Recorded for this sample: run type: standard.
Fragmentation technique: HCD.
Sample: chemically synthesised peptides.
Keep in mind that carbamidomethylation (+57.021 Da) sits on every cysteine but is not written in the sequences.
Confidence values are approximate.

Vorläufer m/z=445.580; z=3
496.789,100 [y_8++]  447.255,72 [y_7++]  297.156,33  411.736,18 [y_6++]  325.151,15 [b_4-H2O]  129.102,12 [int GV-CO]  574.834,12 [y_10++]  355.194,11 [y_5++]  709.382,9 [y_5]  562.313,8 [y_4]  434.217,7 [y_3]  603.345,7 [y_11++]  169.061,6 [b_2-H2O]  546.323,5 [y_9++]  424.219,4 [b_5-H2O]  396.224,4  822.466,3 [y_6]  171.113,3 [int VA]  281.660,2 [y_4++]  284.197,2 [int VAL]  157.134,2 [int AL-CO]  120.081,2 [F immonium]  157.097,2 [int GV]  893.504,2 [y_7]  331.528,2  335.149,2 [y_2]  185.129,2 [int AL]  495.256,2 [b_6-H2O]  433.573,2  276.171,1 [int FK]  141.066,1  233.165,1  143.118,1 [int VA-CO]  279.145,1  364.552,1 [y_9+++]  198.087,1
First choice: EGGVVALFKVCR
Confidence: 0.99
Runners-up: nothing close
Modified residues: only the fixed ones
Elemental formula: C59H99N17O16S
Theoretical neutral mass: 1333.7176 Da
Cleavages seen: 10 of 11
Precursor neutral mass: 1333.718 Da